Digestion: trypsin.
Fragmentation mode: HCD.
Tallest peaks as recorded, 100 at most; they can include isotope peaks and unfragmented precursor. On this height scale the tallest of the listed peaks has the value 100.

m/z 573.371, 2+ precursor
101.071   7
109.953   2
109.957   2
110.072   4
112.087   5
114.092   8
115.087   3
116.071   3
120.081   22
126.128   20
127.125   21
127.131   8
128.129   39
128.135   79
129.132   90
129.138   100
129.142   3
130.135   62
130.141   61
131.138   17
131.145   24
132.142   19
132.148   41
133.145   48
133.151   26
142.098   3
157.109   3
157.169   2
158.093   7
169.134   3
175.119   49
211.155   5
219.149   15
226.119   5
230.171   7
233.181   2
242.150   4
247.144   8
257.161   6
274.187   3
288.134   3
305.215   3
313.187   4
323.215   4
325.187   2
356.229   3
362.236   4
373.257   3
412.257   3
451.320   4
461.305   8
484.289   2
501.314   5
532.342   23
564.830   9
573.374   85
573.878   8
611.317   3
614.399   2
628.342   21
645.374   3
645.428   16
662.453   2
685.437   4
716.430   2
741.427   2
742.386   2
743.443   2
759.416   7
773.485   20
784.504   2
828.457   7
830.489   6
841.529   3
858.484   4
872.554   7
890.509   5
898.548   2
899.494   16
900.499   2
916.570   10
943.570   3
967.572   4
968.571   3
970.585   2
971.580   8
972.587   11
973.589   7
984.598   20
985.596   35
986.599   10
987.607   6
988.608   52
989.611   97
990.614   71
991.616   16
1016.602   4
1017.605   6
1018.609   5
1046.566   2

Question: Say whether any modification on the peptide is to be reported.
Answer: Affirmative: a TMTpro tag on the N-terminus.

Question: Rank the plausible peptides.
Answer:
- [TMTpro]-GVALQVVR 0.99

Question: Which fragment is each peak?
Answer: 101.07 -> imm(Q), 112.09 -> imm(R-NH3), 126.13 -> reporter, 127.13 -> reporter, 127.13 -> reporter, 128.13 -> reporter, 128.14 -> reporter, 129.13 -> reporter, 129.14 -> reporter, 129.14 -> reporter, 130.14 -> reporter, 130.14 -> reporter, 131.14 -> reporter, 131.15 -> reporter, 132.14 -> reporter, 132.15 -> reporter, 133.15 -> reporter, 133.15 -> reporter, 157.11 -> y1-H2O, 158.09 -> y1-NH3, 175.12 -> y1, 257.16 -> y2-NH3, 274.19 -> y2, 305.22 -> whole tag, 313.19 -> int. ALQ, 356.23 -> y3-NH3, 362.24 -> b1, 373.26 -> y3, 412.26 -> int. VALQ, 461.31 -> b2, 484.29 -> y4-NH3, 501.31 -> y4, 532.34 -> b3, 573.37 -> precursor++, 573.88 -> precursor++ iso1, 614.40 -> y5, 645.43 -> b4, 685.44 -> y6, 773.49 -> b5, 784.50 -> y7, 872.55 -> b6

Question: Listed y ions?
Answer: y1, y2, y3, y4, y5, y6 and y7.